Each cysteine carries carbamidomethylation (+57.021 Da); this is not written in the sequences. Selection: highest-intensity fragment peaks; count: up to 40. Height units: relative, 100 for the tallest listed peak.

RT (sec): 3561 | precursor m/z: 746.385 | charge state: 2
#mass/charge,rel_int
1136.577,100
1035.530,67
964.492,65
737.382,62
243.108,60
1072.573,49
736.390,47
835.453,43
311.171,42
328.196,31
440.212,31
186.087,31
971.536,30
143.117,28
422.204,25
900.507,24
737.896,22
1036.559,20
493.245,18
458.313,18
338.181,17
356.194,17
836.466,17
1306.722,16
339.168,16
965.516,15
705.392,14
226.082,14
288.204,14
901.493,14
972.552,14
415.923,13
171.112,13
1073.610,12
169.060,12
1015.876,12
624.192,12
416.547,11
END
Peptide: QGGITAEVMM[Oxidation]GILR
Reliability: 0.60
Close rivals: QGGITAEVM[Oxidation]MGILR 0.40
Positional isomers that this scan does not fully resolve.
Observed mass: 1490.755 Da
Labelled peaks for the first candidate: 143.117 is int. GI-CO | 169.060 is b2-NH3 | 171.112 is int. GI | 186.087 is b2 | 226.082 is b3-NH3 | 243.108 is b3 | 288.204 is y2 | 328.196 is a4 | 338.181 is b4-H2O | 339.168 is b4-NH3 | 356.194 is b4 | 440.212 is b5-NH3 | 458.313 is y4 | 736.390 is y6 | 737.382 is precursor-H2O²⁺ | 835.453 is y7 | 964.492 is y8 | 971.536 is y9-CH4SO | 1035.530 is y9 | 1072.573 is y10-CH4SO | 1136.577 is y10

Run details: The specimen is from Homo sapiens. Proteins were subjected to digestion with trypsin. Fragmentation by HCD.